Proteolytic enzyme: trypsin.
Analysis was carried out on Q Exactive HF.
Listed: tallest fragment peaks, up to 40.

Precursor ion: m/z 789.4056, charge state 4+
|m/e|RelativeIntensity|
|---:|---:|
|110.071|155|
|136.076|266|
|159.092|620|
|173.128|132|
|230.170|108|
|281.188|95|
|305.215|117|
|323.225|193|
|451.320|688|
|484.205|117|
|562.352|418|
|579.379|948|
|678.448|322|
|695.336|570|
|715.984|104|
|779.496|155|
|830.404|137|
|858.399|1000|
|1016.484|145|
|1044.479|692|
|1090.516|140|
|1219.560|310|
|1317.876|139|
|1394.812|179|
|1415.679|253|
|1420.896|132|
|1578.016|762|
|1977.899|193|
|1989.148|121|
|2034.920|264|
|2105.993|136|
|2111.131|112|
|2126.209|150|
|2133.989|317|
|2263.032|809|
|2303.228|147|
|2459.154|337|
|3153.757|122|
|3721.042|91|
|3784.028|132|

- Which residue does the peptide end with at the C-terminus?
  K (lysine).

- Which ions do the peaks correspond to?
  y1 (451.320), y2 (579.379), y3 (678.448), y4 (779.496), y16 (2111.131), b3 (695.336), b4 (858.399), b5 (1044.479), b13 (1977.899), b14 (2034.920), b15 (2133.989), b16 (2263.032), y2-17 (562.352), b18-18 (2459.154), a4 (830.404), a5 (1016.484), a15 (2105.993), int PEEQ (484.205), immonium H (110.071), immonium Y (136.076), immonium W (159.092), cleaved tag (305.215)

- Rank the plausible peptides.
  [TMTpro]-C[Carbamidomethyl]TEYWPEEQVVHDGVEITVQK[TMTpro] (almost certain)

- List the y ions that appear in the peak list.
  y1, y2, y3, y4 and y16.

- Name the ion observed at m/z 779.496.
  m/z 779.496 is assigned as y4, that is, the last 4 residues (TVQK), charge 1+.

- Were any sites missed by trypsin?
  Missed cleavages: none.